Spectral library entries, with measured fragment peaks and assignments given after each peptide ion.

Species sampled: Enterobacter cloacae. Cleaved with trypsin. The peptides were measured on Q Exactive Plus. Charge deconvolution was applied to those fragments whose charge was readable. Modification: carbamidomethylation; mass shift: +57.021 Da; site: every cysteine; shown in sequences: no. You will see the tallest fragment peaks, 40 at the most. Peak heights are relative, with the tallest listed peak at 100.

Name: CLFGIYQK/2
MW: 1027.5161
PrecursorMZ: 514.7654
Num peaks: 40
72.082 33
84.045 11 imm(Q-NH3)
84.082 18 imm(K-NH3)
86.097 100 imm(L/I)
101.071 9 imm(Q)
110.072 9
120.081 21 imm(F)
127.087 22
129.103 16 y1-H2O
133.043 11 a1
136.076 22 imm(Y)
147.113 10 y1
155.118 7
175.119 21
185.165 29
213.160 8
218.150 9
230.129 15
231.114 11
246.128 58 a2
248.141 8
258.123 9
274.125 9 b2
275.169 10 y2
288.204 10
292.129 9
438.235 9 y3
439.231 19
552.316 14
573.372 8
608.339 14 y5
639.347 41
702.419 10
752.431 36
755.411 26 y6
765.405 9
817.442 44
930.525 8
982.548 33
1009.547 29
Conf.: confident

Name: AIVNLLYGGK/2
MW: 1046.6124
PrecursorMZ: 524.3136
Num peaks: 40
74.061 14
84.045 8
84.082 7 imm(K-NH3)
86.097 100 imm(L/I)
87.056 6 imm(N)
101.072 7
104.054 21
110.072 7
120.081 22
129.103 16 y1-H2O
136.076 8 imm(Y)
147.113 8 y1
157.134 93 a2
175.119 22
185.129 49 b2
187.144 63
189.070 13
214.119 12 VN internal
215.140 11
228.135 7 NL internal
235.108 21
261.156 22 y3
301.060 7
302.057 13
327.203 15 IVN internal
341.220 8 NLL internal
424.220 38 y4
502.339 13
522.305 17
537.304 23 y5
633.376 14
650.388 18 y6
736.438 9
762.419 26
764.432 39 y7
832.471 8
833.455 52
861.480 6
863.500 55 y8
918.510 22
Conf.: confident

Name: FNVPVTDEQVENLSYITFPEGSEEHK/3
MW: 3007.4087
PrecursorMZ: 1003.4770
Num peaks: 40
217.097 7
245.093 9 b2-NH3
262.119 93 b2
361.187 14 b3
413.206 8 PVTD internal
506.309 5
542.250 6
670.305 10 PVTDEQ internal
686.312 12 y6
769.372 13
815.348 5 y7
894.395 8 y8-H2O
898.417 10
912.405 100 y8
1012.459 8
1059.474 33 y9
1125.539 16
1160.521 51 y10
1177.540 5
1194.555 11
1212.573 11
1273.605 25 y11
1295.565 5
1326.118 5
1357.626 11
1436.670 16 y12
1488.718 7
1501.775 13
1523.700 26 y13
1555.731 5 b14-NH3
1571.754 8
1589.769 5
1636.784 6 y14
1750.827 8 y15
1770.950 5
1879.867 11 y16
1978.935 5 y17
2007.074 20
2631.218 8 y23-NH3
2648.240 34 y23
Conf.: confident

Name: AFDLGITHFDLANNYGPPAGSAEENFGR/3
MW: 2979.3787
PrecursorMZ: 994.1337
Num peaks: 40
334.140 5 b3
355.235 9
437.253 3
468.320 3
493.253 3 y4
565.312 9
622.295 4 y5
680.341 6
700.339 3
751.339 4 y6
784.404 3
822.378 6 y7
855.439 3 b8
895.471 5
909.409 5 y8
921.446 6
938.470 10
966.430 20 y9
1002.506 3 b9
1037.469 9 y10
1083.533 3
1092.544 5
1109.573 3
1117.531 9 b10
1134.520 45 y11
1213.591 5
1230.617 4 b11
1231.575 100 y12
1270.584 4 y13-H2O
1288.596 39 y13
1301.657 8 b12
1314.673 3
1340.669 3
1415.700 6 b13
1451.669 5 y14
1529.747 9 b14
1664.806 3 a15
1692.807 10 b15
1732.807 11 b16-NH3
1749.827 20 b16
Conf.: confident